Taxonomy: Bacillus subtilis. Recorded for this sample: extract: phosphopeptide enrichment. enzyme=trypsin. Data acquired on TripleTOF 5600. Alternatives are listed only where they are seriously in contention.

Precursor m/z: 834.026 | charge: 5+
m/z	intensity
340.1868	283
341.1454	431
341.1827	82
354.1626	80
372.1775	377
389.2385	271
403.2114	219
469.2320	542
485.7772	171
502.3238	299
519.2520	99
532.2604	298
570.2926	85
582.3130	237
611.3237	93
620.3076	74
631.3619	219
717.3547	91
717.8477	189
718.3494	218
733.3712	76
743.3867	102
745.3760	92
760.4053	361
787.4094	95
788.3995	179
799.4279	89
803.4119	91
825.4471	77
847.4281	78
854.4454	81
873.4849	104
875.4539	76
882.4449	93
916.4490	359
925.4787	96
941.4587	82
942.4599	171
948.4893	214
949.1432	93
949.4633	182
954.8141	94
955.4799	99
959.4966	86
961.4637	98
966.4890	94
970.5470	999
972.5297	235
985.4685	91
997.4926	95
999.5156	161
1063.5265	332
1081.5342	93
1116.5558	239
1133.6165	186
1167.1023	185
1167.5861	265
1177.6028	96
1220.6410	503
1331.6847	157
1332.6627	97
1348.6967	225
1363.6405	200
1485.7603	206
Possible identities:
1. TAPAGDKTFAQFLEEVKTASLQAFEHQSYPLEELIEK, very likely
Mods: none
Formula: C189H289N45O61
Monoisotopic mass: 4165.0896 Da
Cleavages seen: 14 of 36
Protein's organism: Bacillus subtilis
Measured neutral mass: 4165.094 Da
Order taken from the database: T1-A4, G5-L13, E14-K17, A19-Q22, A23-E25, H26-Q27, I35-K37
Fragment annotation: y3 = 389.2385 | y4 = 502.3238 | y5 = 631.3619 | y6 = 760.4053 | y7 = 873.4849 | y8 = 970.5470 | y8^2+ = 485.7772 | y9 = 1133.6165 | y10 = 1220.6410 | y12 = 1485.7603 | y12^2+ = 743.3867 | y19^2+ = 1116.5558 | y20^2+ = 1167.1023 | b4 = 341.1827 | b13 = 1348.6967 | b22^2+ = 1167.5861 | b10-H2O = 942.4599 | b13-NH3 = 1331.6847 | b18-NH3^2+ = 959.4966 | b25-NH3^2+ = 1332.6627 | PLE internal = 340.1868 | PAGD internal = 341.1454 | LEE internal = 372.1775 | PLEE internal = 469.2320 | PAGDKT internal = 570.2926 | PLEEL internal = 582.3130